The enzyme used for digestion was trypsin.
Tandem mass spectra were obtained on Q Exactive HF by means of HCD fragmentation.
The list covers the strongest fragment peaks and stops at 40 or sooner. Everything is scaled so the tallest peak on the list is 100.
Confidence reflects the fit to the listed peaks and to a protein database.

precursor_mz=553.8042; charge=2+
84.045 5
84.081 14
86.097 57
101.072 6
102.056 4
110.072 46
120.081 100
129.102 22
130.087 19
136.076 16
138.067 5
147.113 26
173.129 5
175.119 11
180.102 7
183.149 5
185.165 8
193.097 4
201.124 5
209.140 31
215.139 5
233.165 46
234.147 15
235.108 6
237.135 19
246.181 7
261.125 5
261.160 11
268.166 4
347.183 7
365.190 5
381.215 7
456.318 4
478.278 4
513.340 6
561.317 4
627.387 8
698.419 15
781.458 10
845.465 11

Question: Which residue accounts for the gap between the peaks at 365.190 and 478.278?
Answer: The spacing comes out at 113.088. That corresponds to leucine or isoleucine (L/I), residue mass 113.084.

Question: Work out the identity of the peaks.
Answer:
* 147.11 = y1 +K
* 234.15 = y2 +S
* 381.22 = y3 +F
* 237.14 = b2 +HV
* 365.19 = b3 +Q
* 478.28 = b4 +I
* 129.10 = y1-H2O
* 130.09 = y1-NH3
* 347.18 = b3-H2O
* 561.32 = b5-H2O
* 209.14 = a2
* 215.14 = internal-IT
* 235.11 = internal-FS
* 84.05 = imm. Q-NH3
* 84.08 = imm. K-NH3
* 86.10 = imm. L/I
* 101.07 = imm. Q
* 110.07 = imm. H
* 120.08 = imm. F

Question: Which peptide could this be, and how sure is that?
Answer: HVQITFFSK - 99%

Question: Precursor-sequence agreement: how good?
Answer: The error is +1.6 ppm relative to the theoretical m/z of 553.8033.

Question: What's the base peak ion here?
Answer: Peak at m/z 120.081, assigned imm. F: the immonium ion of phenylalanine.

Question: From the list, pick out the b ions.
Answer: b2, b3 and b4.

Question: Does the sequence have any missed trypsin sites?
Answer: None.